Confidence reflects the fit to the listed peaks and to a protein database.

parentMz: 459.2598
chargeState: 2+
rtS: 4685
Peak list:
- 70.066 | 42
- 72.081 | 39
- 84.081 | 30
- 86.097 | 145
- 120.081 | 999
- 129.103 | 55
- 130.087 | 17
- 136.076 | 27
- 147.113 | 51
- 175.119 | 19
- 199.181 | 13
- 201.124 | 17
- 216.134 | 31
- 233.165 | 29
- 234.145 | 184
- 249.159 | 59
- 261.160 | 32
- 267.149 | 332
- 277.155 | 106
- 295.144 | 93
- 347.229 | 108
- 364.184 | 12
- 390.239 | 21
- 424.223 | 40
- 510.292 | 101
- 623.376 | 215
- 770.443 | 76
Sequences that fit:
1. FFLYISK, high, 99%
Modifications: none
Theoretical neutral mass: 916.5058 Da
Precursor mass error: -0.9 ppm
Backbone bonds with an ion: 6 of 6
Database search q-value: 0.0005
Order not fixed by the main ion series: none
Interpreted peaks: immonium K-NH3 = 84.081 | immonium L/I = 86.097 | immonium F = 120.081 | y(1)-H2O = 129.103 | y(1)-NH3 = 130.087 | immonium Y = 136.076 | y(1) = 147.113 | internal-IS = 201.124 | y(2)-H2O = 216.134 | internal-FL-CO = 233.165 | y(2) = 234.145 | internal-LY-CO = 249.159 | internal-FL = 261.160 | a(2) = 267.149 | internal-LY = 277.155 | b(2) = 295.144 | y(3) = 347.229 | internal-YIS = 364.184 | internal-LYI = 390.239 | internal-FLY = 424.223 | y(4) = 510.292 | y(5) = 623.376 | y(6) = 770.443

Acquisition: The sample originates from Methylocystis hydrogenophila. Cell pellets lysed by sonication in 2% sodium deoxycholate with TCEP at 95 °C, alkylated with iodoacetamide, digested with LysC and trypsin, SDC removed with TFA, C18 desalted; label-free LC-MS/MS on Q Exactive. Sample conditions: strain: SC2; material: cells. Digested with trypsin. The data come from Q Exactive.